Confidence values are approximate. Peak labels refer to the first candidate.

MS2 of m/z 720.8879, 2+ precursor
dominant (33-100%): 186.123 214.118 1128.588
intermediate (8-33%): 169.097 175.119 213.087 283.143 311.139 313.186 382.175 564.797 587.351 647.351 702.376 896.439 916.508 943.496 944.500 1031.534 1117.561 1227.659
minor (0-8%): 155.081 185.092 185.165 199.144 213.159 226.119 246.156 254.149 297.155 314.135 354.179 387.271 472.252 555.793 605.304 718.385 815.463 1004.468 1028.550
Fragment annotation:
175.119  y1
387.271  y3
587.351  y5
702.376  y6
815.463  y7
916.508  y8
1031.534  y9
1128.588  y10
564.797  y10 2+
1227.659  y11
214.118  b2
313.186  b3
555.793  y10-H2O 2+
186.123  a2
185.092  internal-PD-CO
185.165  internal-IV-CO
199.144  internal-VV
213.087  internal-PD
213.159  internal-IV
314.135  internal-PDT
Likeliest peptide: NVVPDTLDAEIVR [0.99]
Formula: C62H105N17O22; Error: -0.5 ppm; From protein: Glutamate synthase [NADPH] large chain (gltB, Q5LLZ6); Taxon: Ruegeria pomeroyi
Looks chimeric with: FYALPQAPQQFK [z=2] - b2 311.139, b3 382.175, y5 647.351, y6 718.385, y8 943.496

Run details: The study covers Alteromonas macleodii and Ruegeria pomeroyi DSS-3. Peptides were produced with trypsin as the protease. Instrument: Orbitrap Fusion.